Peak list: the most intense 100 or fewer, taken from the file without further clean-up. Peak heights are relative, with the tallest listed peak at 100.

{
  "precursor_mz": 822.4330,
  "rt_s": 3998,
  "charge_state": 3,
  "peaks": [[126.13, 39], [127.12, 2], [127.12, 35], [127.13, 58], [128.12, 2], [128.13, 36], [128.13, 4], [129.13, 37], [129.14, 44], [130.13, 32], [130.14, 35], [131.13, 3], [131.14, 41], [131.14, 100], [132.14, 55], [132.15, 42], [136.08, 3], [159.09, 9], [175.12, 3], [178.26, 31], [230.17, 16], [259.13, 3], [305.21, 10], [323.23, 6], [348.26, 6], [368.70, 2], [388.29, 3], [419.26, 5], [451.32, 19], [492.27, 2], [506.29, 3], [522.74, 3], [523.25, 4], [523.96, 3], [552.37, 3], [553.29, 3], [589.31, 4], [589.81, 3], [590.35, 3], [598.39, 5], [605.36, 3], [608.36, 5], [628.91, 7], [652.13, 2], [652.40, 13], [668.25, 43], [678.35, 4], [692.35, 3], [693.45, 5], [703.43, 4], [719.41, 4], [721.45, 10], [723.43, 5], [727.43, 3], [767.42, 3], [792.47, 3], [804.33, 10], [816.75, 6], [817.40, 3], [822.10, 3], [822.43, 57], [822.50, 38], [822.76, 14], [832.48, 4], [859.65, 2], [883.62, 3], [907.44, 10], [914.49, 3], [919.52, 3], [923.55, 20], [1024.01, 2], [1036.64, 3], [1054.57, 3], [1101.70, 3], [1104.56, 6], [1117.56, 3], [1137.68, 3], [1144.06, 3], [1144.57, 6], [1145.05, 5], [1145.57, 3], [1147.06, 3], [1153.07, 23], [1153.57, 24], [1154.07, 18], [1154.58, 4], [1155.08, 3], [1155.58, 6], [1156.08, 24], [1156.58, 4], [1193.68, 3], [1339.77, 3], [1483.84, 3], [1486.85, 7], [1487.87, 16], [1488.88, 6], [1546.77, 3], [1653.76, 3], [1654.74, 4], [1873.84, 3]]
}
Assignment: no reliable match
Measured neutral mass: 2464.277 Da

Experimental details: This one is from Mus musculus. Experimental condition: material: heart. Enzymatic digestion was performed using trypsin. Instrument: Orbitrap Fusion Lumos; fragmentation: HCD.